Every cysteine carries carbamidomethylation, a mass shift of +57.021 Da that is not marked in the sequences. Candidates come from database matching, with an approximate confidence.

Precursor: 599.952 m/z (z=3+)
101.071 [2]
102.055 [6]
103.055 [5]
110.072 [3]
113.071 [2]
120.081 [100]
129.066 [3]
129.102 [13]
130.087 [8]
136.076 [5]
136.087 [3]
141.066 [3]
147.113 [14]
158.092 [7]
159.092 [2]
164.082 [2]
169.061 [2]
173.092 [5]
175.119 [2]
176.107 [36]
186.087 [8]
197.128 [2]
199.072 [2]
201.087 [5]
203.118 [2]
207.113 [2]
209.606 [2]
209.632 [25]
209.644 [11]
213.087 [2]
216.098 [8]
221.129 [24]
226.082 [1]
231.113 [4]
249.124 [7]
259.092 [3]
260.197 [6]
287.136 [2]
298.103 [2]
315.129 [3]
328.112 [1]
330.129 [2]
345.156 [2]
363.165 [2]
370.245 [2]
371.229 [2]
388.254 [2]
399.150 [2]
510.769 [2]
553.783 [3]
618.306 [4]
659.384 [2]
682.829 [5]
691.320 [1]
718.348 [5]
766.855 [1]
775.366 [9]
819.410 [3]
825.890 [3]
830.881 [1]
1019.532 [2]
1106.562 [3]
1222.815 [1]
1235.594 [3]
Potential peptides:
  FTNAEESSICRDQLK | confident, 99%
PTMs: only the fixed ones
Share of listed intensity explained: 69%
Bonds covered: 12 of 14
Measured neutral mass: 1796.834 Da
Order not shown by the fragments: S8-I9, R11-D12
Fragment annotation:
* 120.08 = imm(F)
* 221.13 = a2
* 147.11 = y1
* 129.10 = y1-18
* 775.37 = y13^2
* 216.10 = internal TN
* 186.09 = internal NA
* 130.09 = y1-17
* 158.09 = internal NA-28
* 249.12 = b2
* 260.20 = y2
* 102.06 = imm(E)
* 682.83 = y11^2
* 718.35 = y12^2
* 173.09 = internal AE-28
* 201.09 = internal AE
* 231.11 = b2-18
* 618.31 = y10^2
* 1106.56 = y9
* 553.78 = y9^2
* 315.13 = internal NAE
* 819.41 = y6
* 1235.59 = y10
* 825.89 = y14^2
* 259.09 = internal EE
* 330.13 = internal AEE
* 345.16 = b3-18
* 371.23 = y3-17
* 287.14 = internal TNA
* 1019.53 = y8
* 388.25 = y3
* 101.07 = imm(Q)
* 363.17 = b3
* 370.25 = y3-18
* 659.38 = y5
* 766.86 = y13-17^2

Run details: Organism: Macrostomum lignano. Experimental condition: strain: DV1. Cleavage enzyme: trypsin. Tandem mass spectra were obtained on Q Exactive by means of HCD fragmentation.